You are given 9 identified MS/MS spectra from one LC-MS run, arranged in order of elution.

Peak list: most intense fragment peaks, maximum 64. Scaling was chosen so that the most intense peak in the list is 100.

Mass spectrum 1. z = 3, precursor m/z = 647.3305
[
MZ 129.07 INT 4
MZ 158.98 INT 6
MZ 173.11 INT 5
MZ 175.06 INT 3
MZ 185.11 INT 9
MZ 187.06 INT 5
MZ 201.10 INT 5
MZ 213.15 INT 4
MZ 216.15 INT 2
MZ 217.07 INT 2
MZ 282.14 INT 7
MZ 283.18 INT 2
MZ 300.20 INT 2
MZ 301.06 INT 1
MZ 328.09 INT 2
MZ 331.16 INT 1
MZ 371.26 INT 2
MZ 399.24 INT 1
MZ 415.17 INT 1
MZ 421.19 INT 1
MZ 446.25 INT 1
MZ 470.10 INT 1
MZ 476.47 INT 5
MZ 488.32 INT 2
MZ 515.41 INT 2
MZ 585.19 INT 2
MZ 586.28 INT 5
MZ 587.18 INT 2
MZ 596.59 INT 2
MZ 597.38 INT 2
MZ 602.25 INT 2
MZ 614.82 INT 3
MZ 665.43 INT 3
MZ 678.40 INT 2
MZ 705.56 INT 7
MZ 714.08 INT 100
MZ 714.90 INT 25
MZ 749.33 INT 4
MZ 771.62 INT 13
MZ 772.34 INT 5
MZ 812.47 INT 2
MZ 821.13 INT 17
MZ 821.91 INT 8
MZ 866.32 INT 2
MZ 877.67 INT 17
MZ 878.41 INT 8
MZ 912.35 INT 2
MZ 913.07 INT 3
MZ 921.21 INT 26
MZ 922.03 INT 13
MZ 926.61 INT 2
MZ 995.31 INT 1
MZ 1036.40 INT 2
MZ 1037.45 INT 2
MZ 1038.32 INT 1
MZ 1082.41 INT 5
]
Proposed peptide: VSLVDPHRASEYPQWR - near certain
PTMs: none; Monoisotopic mass: 1938.9700 Da; Mass error: -0.2 ppm; Share of listed intensity explained: 59%
Peak annotations: 714.08 is y11 2+, 921.21 is y15 2+, 821.13 is y13 2+, 877.67 is y14 2+, 771.62 is y12 2+, 878.41 is y6, 282.14 is b3-H2O, 187.06 is b2, 586.28 is y4, 749.33 is y5, 175.06 is y1, 665.43 is y10 2+, 488.32 is b9 2+, 300.20 is b3, 587.18 is y4 isotope, 1036.40 is y8, 399.24 is b4

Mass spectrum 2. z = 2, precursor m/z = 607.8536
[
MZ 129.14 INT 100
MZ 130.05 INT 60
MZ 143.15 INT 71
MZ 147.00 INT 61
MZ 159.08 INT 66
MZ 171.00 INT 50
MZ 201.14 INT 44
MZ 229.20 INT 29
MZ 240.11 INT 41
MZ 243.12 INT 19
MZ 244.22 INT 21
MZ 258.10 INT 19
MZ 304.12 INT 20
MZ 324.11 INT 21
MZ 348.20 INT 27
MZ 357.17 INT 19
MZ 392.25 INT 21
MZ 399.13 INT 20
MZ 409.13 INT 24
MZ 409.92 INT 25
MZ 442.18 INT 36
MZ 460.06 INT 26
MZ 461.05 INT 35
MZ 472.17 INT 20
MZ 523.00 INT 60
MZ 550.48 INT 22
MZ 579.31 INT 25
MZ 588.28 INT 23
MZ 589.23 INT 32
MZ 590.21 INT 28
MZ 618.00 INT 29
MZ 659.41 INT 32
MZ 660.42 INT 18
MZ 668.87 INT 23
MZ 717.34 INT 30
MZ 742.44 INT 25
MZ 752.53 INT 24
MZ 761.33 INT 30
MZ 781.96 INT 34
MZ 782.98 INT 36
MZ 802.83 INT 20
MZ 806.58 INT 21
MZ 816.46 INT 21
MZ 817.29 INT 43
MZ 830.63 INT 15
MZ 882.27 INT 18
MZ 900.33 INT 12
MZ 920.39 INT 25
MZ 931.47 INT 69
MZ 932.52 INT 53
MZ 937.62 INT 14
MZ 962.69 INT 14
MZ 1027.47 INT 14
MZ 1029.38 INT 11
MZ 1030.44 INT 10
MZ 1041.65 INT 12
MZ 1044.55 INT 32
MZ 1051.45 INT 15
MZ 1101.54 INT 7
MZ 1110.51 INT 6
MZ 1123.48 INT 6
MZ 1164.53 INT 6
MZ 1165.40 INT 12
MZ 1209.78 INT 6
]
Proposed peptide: GLIDVEKELAK - near certain
PTMs: none; Monoisotopic mass: 1213.6918 Da; Mass error: +0.7 ppm; Share of listed intensity explained: 28%
Peak annotations: 143.15 is a2, 931.47 is y8, 147.00 is y1, 523.00 is y9 2+, 171.00 is b2, 1044.55 is y9, 717.34 is y6, 579.31 is y10 2+, 409.13 is y7 2+, 588.28 is y5, 816.46 is y7, 399.13 is b4, 1051.45 is b10-NH3, 1027.47 is y9-NH3

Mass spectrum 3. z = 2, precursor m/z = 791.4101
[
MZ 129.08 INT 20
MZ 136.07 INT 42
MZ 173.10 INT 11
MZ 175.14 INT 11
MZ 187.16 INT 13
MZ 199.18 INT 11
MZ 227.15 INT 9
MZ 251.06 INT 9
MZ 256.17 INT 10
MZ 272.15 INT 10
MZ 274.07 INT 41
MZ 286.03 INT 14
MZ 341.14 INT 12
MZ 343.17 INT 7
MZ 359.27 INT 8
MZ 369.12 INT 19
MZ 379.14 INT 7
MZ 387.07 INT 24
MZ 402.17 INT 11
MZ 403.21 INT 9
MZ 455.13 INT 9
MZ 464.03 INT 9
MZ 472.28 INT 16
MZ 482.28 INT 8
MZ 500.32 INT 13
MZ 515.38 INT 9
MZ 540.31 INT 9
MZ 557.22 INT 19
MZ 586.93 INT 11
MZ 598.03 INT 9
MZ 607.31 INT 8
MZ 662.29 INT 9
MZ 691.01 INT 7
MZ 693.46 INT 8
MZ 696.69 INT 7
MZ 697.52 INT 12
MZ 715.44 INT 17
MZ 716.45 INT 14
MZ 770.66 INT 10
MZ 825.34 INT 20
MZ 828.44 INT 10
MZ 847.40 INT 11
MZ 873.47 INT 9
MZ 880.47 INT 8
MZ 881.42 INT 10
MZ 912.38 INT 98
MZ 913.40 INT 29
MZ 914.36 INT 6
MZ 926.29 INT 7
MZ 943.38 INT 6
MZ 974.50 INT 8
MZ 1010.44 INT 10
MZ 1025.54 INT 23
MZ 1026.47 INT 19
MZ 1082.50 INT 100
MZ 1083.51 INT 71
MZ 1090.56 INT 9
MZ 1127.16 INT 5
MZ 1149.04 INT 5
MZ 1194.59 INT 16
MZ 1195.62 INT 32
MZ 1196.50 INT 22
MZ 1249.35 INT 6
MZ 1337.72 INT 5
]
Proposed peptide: LGDTLGISYSEIASR - near certain
PTMs: none; Monoisotopic mass: 1580.8046 Da; Mass error: +0.7 ppm; Share of listed intensity explained: 56%
Peak annotations: 1082.50 is y10, 912.38 is y8, 1083.51 is y10 isotope, 136.07 is imm Y, 1195.62 is y11, 913.40 is y8 isotope, 387.07 is b4, 1025.54 is y9, 1196.50 is y11 isotope, 825.34 is y7, 557.22 is b6, 1026.47 is y9 isotope, 369.12 is b4-H2O, 472.28 is a5, 286.03 is b3, 500.32 is b5, 175.14 is y1, 662.29 is y6, 482.28 is b5-H2O

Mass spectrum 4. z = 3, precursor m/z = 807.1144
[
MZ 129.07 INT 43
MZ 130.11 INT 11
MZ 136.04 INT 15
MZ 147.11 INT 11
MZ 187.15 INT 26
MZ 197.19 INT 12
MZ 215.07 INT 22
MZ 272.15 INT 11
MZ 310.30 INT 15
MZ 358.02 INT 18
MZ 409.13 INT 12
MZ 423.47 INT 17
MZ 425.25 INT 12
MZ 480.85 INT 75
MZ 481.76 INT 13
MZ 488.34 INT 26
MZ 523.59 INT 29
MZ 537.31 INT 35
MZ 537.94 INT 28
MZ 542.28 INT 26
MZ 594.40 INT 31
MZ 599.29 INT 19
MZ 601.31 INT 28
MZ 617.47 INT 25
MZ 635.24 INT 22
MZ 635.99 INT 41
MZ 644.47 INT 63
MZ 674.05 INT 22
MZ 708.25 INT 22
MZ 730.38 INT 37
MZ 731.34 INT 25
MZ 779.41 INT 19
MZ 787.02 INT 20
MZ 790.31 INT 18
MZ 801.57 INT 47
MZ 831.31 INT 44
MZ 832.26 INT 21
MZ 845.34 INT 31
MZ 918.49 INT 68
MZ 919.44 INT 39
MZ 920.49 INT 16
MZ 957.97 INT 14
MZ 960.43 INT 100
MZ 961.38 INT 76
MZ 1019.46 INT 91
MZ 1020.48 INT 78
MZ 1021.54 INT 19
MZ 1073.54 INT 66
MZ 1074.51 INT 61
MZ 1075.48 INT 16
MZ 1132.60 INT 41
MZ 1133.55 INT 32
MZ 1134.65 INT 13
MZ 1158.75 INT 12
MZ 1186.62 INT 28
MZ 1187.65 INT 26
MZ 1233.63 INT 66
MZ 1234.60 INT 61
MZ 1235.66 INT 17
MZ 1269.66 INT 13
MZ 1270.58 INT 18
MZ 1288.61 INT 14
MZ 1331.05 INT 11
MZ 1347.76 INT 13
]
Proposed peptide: NSRIAFGVDLLTLTSTEIANRK - near certain
PTMs: none; Monoisotopic mass: 2418.3231 Da; Mass error: -0.7 ppm; Share of listed intensity explained: 61%
Peak annotations: 960.43 is b9, 1019.46 is y9, 961.38 is b9 isotope, 480.85 is b9 2+, 918.49 is y8, 1073.54 is b10, 1233.63 is y11, 644.47 is b12 2+, 1234.60 is y11 isotope, 831.31 is y7, 129.07 is y1-H2O, 1132.60 is y10, 919.44 is y8 isotope, 730.38 is y6, 537.31 is b10 2+, 1133.55 is y10 isotope, 845.34 is b8 or b16 2+, 1186.62 is b11, 601.31 is y5, 542.28 is b5, 488.34 is y4, 617.47 is y11 2+, 674.05 is y12 2+, 832.26 is y7 isotope, 358.02 is b3, 423.47 is b8 2+, 957.97 is b18-NH3 2+ or b18-H2O 2+, 1269.66 is b12-H2O, 272.15 is b5 2+, 147.11 is y1

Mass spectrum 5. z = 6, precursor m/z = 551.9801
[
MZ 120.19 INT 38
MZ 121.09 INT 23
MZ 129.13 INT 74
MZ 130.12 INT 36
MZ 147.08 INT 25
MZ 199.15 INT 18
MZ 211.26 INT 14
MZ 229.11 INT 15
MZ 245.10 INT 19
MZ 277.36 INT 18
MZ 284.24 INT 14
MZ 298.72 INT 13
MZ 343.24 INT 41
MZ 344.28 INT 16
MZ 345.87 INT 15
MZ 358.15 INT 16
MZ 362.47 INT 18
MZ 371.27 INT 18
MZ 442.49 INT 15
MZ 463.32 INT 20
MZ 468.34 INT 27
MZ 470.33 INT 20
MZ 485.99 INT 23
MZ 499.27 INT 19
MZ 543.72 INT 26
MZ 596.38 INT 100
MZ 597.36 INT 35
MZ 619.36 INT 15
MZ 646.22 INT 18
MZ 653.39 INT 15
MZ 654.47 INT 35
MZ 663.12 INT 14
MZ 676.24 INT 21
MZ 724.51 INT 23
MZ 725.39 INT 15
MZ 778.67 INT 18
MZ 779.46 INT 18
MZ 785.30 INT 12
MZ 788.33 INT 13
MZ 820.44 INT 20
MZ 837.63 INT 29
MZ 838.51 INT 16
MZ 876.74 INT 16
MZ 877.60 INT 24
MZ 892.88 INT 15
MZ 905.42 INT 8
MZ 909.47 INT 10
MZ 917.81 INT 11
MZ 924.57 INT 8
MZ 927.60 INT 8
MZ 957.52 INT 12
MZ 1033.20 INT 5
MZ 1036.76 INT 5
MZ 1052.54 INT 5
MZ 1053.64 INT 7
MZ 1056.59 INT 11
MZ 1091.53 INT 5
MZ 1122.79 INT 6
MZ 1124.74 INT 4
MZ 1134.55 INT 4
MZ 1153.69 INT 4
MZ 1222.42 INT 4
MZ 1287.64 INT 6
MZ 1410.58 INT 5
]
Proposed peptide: IGILHENFQTLKLEDTFEDIIIKPPVRK - near certain
PTMs: none; Monoisotopic mass: 3305.8387 Da; Mass error: -0.5 ppm; Share of listed intensity explained: 45%
Peak annotations: 596.38 is y5, 129.13 is y1-H2O, 120.19 is imm F, 654.47 is y11 2+, 597.36 is y5 isotope, 837.63 is y7, 147.08 is y1, 724.51 is y6, 820.44 is y7-NH3, 499.27 is y4, 778.67 is y13 2+, 199.15 is b4 2+, 838.51 is y7 isotope, 876.74 is b15 2+, 284.24 is b3, 298.72 is y5 2+, 957.52 is y16 2+, 924.57 is b8, 1122.79 is b19 2+, 1052.54 is b9, 1153.69 is b10

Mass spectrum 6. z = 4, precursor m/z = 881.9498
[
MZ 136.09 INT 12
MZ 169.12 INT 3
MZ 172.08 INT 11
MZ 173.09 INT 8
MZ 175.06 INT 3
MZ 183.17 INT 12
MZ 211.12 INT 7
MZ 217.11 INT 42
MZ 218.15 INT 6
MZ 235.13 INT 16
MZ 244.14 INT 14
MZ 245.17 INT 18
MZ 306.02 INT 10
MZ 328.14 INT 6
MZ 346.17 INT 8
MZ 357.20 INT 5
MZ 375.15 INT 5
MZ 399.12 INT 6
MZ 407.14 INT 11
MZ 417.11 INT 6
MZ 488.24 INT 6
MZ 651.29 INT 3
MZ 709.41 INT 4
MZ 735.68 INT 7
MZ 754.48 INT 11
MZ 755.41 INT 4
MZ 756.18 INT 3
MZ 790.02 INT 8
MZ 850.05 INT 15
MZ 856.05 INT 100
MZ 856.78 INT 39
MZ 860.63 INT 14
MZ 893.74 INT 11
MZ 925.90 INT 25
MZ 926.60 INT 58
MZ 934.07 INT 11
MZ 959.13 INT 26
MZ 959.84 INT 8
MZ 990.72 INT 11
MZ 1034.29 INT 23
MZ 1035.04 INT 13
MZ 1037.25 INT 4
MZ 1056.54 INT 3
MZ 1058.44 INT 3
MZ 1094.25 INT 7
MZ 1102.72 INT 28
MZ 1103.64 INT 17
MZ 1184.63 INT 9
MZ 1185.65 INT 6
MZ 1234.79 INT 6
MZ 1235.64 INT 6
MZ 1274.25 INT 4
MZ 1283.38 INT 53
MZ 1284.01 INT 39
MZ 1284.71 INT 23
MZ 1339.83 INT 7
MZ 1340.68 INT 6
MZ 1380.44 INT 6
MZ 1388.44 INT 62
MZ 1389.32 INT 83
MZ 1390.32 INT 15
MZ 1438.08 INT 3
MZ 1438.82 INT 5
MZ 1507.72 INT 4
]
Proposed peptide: MITAAYVPLPTYHSLFPDSMTSTQPLFPSRR - near certain
PTMs: none; Monoisotopic mass: 3523.7632 Da; Mass error: +1.9 ppm; Share of listed intensity explained: 52%
Peak annotations: 856.05 is y22 3+, 1388.44 is y24 2+, 1283.38 is y22 2+, 217.11 is a2, 1102.72 is y19 2+, 959.13 is y25 3+, 925.90 is y24 3+ or y16-NH3 2+, 1034.29 is y18 2+, 245.17 is b2, 860.63 is y15 2+, 136.09 is imm Y, 934.07 is y16 2+, 754.48 is y13 2+, 893.74 is y23 3+, 990.72 is y17 2+, 346.17 is b3, 790.02 is y20 3+, 735.68 is y19 3+, 1339.83 is y23 2+, 1234.79 is y21 2+, 399.12 is b4-H2O, 417.11 is b4, 488.24 is b5, 328.14 is b3-H2O, 1274.25 is y22-H2O 2+, 1507.72 is y13, 651.29 is b6, 175.06 is y1, 1438.08 is y25 2+

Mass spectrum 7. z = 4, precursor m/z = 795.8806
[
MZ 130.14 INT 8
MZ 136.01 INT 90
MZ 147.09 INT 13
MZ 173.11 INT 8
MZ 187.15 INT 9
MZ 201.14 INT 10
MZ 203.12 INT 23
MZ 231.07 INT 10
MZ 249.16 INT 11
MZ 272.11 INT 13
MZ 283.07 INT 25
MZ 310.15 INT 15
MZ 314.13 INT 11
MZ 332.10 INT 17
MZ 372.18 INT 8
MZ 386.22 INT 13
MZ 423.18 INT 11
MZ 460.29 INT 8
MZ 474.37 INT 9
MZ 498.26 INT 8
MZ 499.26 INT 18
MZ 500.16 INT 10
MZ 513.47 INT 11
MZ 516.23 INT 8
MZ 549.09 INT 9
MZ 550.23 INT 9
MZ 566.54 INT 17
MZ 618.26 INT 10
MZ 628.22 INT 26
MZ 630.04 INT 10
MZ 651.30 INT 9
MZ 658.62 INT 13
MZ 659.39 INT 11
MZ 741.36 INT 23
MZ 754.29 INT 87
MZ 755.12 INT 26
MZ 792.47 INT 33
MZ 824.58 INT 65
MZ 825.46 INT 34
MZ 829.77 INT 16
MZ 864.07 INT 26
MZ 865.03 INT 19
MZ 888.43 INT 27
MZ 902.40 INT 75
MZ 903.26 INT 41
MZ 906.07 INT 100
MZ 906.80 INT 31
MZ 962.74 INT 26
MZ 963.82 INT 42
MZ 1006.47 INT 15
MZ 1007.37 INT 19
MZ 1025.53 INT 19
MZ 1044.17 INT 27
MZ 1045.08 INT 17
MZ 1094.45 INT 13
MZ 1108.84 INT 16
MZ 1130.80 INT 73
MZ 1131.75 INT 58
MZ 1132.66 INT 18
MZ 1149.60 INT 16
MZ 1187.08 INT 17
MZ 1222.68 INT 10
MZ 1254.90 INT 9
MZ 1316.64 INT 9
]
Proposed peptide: MVGYVSAGTVEYLYSEDGSFHFLELNPR - near certain
PTMs: none; Monoisotopic mass: 3179.4910 Da; Mass error: +0.7 ppm; Share of listed intensity explained: 37%
Peak annotations: 906.07 is y15 2+, 136.01 is imm Y, 824.58 is y14 2+, 1044.17 is y17 2+, 888.43 is y7, 962.74 is y16 2+, 628.22 is y5, 741.36 is y6, 203.12 is a2, 1025.53 is y8, 499.26 is y4, 1108.84 is y18 2+, 1094.45 is b11, 272.11 is y2, 386.22 is y3, 423.18 is a4, 513.47 is y8 2+, 231.07 is b2, 550.23 is b5, 1316.64 is y11

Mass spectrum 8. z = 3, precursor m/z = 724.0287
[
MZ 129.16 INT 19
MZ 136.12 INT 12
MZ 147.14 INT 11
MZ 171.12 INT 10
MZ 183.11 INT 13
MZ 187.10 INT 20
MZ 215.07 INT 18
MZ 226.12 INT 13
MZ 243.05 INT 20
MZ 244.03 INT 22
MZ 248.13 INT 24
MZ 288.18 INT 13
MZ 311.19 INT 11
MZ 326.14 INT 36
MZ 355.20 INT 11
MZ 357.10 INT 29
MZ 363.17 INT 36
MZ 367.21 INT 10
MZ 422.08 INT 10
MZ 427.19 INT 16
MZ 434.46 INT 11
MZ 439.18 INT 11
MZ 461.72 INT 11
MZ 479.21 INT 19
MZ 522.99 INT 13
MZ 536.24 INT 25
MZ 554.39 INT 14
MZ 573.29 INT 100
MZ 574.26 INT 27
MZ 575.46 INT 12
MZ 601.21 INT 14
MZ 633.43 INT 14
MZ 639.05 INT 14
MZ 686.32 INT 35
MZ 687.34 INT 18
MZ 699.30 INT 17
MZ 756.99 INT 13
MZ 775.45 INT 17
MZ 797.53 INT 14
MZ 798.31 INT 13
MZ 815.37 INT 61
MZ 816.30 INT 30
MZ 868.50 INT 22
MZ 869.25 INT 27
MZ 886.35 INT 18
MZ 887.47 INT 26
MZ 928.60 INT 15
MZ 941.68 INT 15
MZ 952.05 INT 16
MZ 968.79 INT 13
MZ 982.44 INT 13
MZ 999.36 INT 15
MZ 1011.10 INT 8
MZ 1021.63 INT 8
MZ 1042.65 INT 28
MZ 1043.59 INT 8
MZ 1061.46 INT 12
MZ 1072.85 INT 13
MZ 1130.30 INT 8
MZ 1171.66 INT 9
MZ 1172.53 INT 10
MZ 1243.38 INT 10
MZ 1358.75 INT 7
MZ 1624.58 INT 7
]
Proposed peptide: QYFGGFGEIENIELPIDTK - near certain
PTMs: none; Monoisotopic mass: 2169.0630 Da; Mass error: +0.6 ppm; Share of listed intensity explained: 50%
Peak annotations: 573.29 is y5, 815.37 is y7, 363.17 is y3, 686.32 is y6, 816.30 is y7 isotope, 1042.65 is y9, 574.26 is y5 isotope, 869.25 is b8-NH3, 536.24 is b5-NH3, 248.13 is y2, 129.16 is y1-H2O, 479.21 is b4-NH3, 687.34 is y6 isotope, 886.35 is b8, 999.36 is b9, 928.60 is y8, 982.44 is b9-NH3, 136.12 is imm Y, 439.18 is b3, 147.14 is y1, 422.08 is b3-NH3, 1171.66 is y10, 1021.63 is y18 2+, 1043.59 is y9 isotope

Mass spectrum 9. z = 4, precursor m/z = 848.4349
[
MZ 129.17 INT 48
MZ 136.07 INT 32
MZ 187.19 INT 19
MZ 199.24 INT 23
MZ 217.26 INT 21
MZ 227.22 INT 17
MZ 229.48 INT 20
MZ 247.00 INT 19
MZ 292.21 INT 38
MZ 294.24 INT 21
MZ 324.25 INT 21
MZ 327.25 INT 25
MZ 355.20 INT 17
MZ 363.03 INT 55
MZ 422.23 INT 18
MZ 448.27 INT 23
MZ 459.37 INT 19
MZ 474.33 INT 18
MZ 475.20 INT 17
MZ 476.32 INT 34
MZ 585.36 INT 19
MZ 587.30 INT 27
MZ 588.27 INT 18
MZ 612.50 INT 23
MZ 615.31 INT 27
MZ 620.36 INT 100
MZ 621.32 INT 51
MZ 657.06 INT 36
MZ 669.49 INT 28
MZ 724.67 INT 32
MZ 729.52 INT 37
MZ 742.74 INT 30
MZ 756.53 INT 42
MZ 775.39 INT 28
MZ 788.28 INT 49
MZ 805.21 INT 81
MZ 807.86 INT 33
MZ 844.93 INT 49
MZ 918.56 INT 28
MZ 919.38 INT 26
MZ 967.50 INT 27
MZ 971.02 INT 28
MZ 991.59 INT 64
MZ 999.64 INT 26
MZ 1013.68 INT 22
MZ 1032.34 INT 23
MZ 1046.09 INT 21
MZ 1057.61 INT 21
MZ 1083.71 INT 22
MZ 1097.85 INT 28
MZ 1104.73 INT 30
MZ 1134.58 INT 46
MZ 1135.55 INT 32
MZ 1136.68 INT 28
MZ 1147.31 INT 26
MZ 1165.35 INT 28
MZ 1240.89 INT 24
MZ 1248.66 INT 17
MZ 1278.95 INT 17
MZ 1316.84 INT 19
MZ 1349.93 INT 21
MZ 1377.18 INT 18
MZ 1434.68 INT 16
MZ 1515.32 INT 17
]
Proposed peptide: SGFAIQAEEEQLRVQLDTIQSELNAPTQFK - very likely
PTMs: none; Monoisotopic mass: 3389.7103 Da; Mass error: +0.1 ppm; Share of listed intensity explained: 36%
Peak annotations: 620.36 is y5, 805.21 is y7, 363.03 is b4, 621.32 is y5 isotope, 129.17 is y1-H2O, 1134.58 is y10, 292.21 is b3, 476.32 is b5, 1135.55 is y10 isotope, 1165.35 is y20 2+, 918.56 is y8, 587.30 is b6-NH3, 999.64 is b18-H2O 2+, 448.27 is a5, 294.24 is y2, 1377.18 is b25-H2O 2+, 422.23 is y3, 1434.68 is b26 2+

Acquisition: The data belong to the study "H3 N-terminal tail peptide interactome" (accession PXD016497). The sample was prepared from Xenopus laevis. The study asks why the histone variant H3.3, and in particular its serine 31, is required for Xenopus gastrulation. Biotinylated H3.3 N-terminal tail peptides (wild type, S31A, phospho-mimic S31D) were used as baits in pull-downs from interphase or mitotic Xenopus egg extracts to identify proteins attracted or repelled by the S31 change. The sample: material: egg extract; extract: biotinylated H3.3 N-terminal tail peptide pull-down, streptavidin beads. Protein cleavage by trypsin. The measurements used Orbitrap Fusion as the mass spectrometer and HCD for fragmentation. Fragment m/z values are accurate only to about 0.5.